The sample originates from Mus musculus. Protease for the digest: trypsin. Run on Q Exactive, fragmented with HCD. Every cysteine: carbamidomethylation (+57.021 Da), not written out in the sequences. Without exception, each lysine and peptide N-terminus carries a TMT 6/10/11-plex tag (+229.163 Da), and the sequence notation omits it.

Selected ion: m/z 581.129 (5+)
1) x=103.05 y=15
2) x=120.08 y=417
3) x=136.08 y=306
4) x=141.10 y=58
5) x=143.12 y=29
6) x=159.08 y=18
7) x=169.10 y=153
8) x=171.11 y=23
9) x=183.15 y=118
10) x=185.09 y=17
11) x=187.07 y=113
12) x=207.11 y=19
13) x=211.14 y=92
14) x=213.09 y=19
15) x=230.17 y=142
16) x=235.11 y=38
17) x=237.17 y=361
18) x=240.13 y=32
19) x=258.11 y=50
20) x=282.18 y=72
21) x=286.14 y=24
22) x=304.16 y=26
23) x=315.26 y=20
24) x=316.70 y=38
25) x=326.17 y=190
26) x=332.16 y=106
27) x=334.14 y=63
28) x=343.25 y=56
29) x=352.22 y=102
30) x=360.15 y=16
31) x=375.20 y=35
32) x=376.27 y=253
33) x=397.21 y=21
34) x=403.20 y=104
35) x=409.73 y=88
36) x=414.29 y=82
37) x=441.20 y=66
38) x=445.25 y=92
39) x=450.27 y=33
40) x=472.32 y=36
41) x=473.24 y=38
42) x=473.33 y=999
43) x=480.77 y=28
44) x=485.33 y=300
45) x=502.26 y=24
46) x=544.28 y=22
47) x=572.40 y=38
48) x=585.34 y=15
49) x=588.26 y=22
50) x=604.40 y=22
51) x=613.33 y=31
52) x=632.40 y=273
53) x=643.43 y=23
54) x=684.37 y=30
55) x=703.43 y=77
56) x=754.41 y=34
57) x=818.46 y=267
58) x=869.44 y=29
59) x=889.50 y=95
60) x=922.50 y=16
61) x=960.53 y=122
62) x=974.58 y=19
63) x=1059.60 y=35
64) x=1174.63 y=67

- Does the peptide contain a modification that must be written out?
  No modifications to list.

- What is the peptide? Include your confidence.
  IAAFADAAVDPIDFPLAPAYAVPK (prob. 0.99)

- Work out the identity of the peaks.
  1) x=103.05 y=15 ?
2) x=120.08 y=417 immonium F
3) x=136.08 y=306 immonium Y
4) x=141.10 y=58 internal-AP-CO
5) x=143.12 y=29 internal-AV-CO
6) x=159.08 y=18 internal-AD-CO
7) x=169.10 y=153 internal-AP
8) x=171.11 y=23 internal-AV
9) x=183.15 y=118 internal-PI-CO
10) x=185.09 y=17 internal-DP-CO
11) x=187.07 y=113 internal-AD
12) x=207.11 y=19 internal-AY-CO
13) x=211.14 y=92 internal-PI
14) x=213.09 y=19 internal-DP
15) x=230.17 y=142 intact tag
16) x=235.11 y=38 internal-AY
17) x=237.17 y=361 y2++
18) x=240.13 y=32 internal-APA
19) x=258.11 y=50 internal-ADA
20) x=282.18 y=72 internal-PLA
21) x=286.14 y=24 internal-AVD
22) x=304.16 y=26 ?
23) x=315.26 y=20 a1
24) x=316.70 y=38 ?
25) x=326.17 y=190 internal-DPI
26) x=332.16 y=106 internal-PAY
27) x=334.14 y=63 internal-FAD
28) x=343.25 y=56 b1
29) x=352.22 y=102 ?
30) x=360.15 y=16 internal-DFP
31) x=375.20 y=35 ?
32) x=376.27 y=253 y1
33) x=397.21 y=21 ?
34) x=403.20 y=104 internal-APAY
35) x=409.73 y=88 ?
36) x=414.29 y=82 b2
37) x=441.20 y=66 internal-DPID
38) x=445.25 y=92 ?
39) x=450.27 y=33 internal-PLAPA
40) x=472.32 y=36 ?
41) x=473.24 y=38 internal-PIDF
42) x=473.33 y=999 y2
43) x=480.77 y=28 ?
44) x=485.33 y=300 b3
45) x=502.26 y=24 internal-PAYAV
46) x=544.28 y=22 ?
47) x=572.40 y=38 y3
48) x=585.34 y=15 ?
49) x=588.26 y=22 ?
50) x=604.40 y=22 a4
51) x=613.33 y=31 internal-PLAPAY
52) x=632.40 y=273 b4
53) x=643.43 y=23 y4
54) x=684.37 y=30 ?
55) x=703.43 y=77 b5
56) x=754.41 y=34 ?
57) x=818.46 y=267 b6
58) x=869.44 y=29 ?
59) x=889.50 y=95 b7
60) x=922.50 y=16 ?
61) x=960.53 y=122 b8
62) x=974.58 y=19 y7
63) x=1059.60 y=35 b9
64) x=1174.63 y=67 b10

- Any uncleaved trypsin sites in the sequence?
  Count: 0.

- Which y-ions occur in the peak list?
  y1, y2, y3, y4 and y7.

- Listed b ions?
  b1, b2, b3, b4, b5, b6, b7, b8, b9 and b10.

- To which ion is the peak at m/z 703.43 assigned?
  m/z 703.43 = b5; the first 5 residues (IAAFA), charge 1+.